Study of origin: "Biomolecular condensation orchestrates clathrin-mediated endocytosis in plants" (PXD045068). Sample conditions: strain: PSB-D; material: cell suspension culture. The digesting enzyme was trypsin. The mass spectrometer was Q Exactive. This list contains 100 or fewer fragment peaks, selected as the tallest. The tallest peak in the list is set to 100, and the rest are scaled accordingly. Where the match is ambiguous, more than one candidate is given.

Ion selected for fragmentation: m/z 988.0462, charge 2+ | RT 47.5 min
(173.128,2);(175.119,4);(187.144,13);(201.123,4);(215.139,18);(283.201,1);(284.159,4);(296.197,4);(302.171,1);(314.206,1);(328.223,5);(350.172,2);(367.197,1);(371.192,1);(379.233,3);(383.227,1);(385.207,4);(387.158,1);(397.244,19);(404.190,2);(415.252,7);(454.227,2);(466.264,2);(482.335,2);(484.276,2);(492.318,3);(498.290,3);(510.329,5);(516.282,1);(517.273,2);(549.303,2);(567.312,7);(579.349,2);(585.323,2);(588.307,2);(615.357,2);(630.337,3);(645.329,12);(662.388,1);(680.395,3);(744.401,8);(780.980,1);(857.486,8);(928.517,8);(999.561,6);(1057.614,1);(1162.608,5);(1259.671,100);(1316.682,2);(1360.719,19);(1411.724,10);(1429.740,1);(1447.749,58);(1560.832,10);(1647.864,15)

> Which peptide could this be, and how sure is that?
TILSISTPYAALVGALNDR, probability 99%

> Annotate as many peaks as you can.
173.128 is internal-LS-CO | 175.119 is y1 | 187.144 is a2 | 201.123 is internal-LS | 215.139 is b2 | 284.159 is internal-IST-H2O | 296.197 is internal-ILS-H2O | 302.171 is internal-IST | 314.206 is internal-ILS | 328.223 is b3 | 387.158 is y3-NH3 | 397.244 is b4-H2O | 404.190 is y3 | 415.252 is b4 | 510.329 is b5-H2O | 516.282 is internal-PYAAL | 517.273 is y4 | 588.307 is y5 | 630.337 is y12++ | 645.329 is y6 | 744.401 is y7 | 857.486 is y8 | 928.517 is y9 | 999.561 is y10 | 1162.608 is y11 | 1259.671 is y12 | 1360.719 is y13 | 1429.740 is y14-H2O | 1447.749 is y14 | 1560.832 is y15 | 1647.864 is y16

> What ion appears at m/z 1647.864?
The peak at m/z 1647.864 belongs to y16, i.e. the last 16 residues (SISTPYAALVGALNDR), charge 1+.

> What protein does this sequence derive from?
Transducin/WD40 repeat-like superfamily protein (TWD40-1, F4J0P2), residues 764 to 782 (other genes whose proteins hold it: 4).

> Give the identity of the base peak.
What appears at m/z 1259.671 is y12, namely the last 12 residues (PYAALVGALNDR), charge 1+.